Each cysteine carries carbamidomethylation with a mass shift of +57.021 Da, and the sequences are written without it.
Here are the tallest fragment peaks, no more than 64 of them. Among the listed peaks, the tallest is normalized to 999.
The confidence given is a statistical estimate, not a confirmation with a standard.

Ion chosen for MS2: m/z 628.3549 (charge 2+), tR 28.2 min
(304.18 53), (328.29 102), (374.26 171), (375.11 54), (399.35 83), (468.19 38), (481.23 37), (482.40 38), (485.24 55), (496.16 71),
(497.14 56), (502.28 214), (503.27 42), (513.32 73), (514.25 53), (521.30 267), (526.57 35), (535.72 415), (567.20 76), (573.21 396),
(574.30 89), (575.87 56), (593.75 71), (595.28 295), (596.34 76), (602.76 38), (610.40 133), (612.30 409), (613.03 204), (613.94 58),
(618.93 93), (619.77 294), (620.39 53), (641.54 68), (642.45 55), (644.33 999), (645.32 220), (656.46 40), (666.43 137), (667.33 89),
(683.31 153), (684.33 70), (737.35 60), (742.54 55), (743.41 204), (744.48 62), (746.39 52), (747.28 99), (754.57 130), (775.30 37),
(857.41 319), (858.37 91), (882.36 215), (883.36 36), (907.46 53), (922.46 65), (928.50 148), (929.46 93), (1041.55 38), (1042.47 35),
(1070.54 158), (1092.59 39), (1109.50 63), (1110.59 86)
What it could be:
1) VDIANVAAQNLK | 99%
Modifications: none | Molecular formula: C54H94N16O18 | Calculated monoisotopic mass: 1254.6932 Da | Matched intensity: 63% | Bond coverage: 9 of 11 | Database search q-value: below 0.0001 | Precursor neutral mass: 1254.695 Da | Order not fixed by the main ion series: V1-D2, N10-L11
Assignments: 328.29 b3, 374.26 y3, 375.11 y3 M+1, 399.35 b4, 496.16 b5-NH3, 502.28 y4, 503.27 y4 M+1, 513.32 b5, 521.30 y10++, 573.21 y5, 574.30 y5 M+1, 595.28 b6-NH3, 596.34 b6-NH3 M+1, 612.30 b6, 644.33 y6, 645.32 y6 M+1, 683.31 b7, 684.33 b7 M+1, 737.35 b8-NH3, 743.41 y7, 744.48 y7 M+1, 857.41 y8, 858.37 y8 M+1, 882.36 b9, 883.36 b9 M+1, 928.50 y9, 929.46 y9 M+1, 1041.55 y10, 1092.59 b11-NH3, 1109.50 b11

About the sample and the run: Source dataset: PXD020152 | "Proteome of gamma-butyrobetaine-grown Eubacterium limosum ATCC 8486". Sample source (organism): Eubacterium limosum. Sample details: strain: ATCC 8486; genome: CP019962.1; material: cells; treatment: gamma-butyrobetaine as growth substrate; dose: 50 mM; medium: defined anaerobic low salt medium. Peptides were produced with trypsin as the protease. Measurements were performed with Orbitrap Fusion as the instrument. Low-resolution MS/MS; allow 0.5 m/z on fragment masses.